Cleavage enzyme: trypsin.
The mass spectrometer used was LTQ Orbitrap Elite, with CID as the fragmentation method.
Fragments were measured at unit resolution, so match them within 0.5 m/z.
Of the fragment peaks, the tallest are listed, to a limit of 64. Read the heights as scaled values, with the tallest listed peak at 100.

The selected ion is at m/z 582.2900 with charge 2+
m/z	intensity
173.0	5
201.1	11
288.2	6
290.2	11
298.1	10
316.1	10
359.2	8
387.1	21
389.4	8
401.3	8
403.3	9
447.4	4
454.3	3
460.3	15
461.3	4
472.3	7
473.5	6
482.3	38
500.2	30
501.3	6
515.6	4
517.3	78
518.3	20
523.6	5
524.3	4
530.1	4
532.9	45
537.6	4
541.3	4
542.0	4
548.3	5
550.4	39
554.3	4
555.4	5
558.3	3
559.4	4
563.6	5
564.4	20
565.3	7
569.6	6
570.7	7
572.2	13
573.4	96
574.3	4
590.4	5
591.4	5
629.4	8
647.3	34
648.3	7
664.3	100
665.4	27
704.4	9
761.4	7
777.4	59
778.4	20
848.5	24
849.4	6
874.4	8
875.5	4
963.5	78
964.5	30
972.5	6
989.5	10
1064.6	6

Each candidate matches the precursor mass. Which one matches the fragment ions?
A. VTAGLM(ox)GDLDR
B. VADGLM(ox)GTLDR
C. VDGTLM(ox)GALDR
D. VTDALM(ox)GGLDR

The peptide is VTDALM(ox)GGLDR (D).

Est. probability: 0.99
Ion assignments: 664.3 = y6+, 573.4 = parent-H2O++, 517.3 = y5+, 963.5 = y9+, 777.4 = y7+, 532.9 = y10++, 482.3 = y9++ or b5-H2O+, 647.3 = b6+, 500.2 = b5+, 964.5 = y9+ iso1, 665.4 = y6+ iso1, 848.5 = y8+, 387.1 = b4+, 778.4 = y7+ iso1, 518.3 = y5+ iso1, 460.3 = y4+, 290.2 = y2+, 201.1 = b2+, 298.1 = b3-H2O+, 989.5 = b10+, 316.1 = b3+, 704.4 = b7+, 403.3 = y3+, 874.4 = b9+, 359.2 = a4+, 389.4 = y7++, 629.4 = b6-H2O+, 648.3 = b6+ iso1, 761.4 = b8+, 472.3 = a5+, 1064.6 = y10+, 849.4 = y8+ iso1, 501.3 = b5+ iso1, 288.2 = a3+, 461.3 = y4+ iso1, 875.5 = b9+ iso1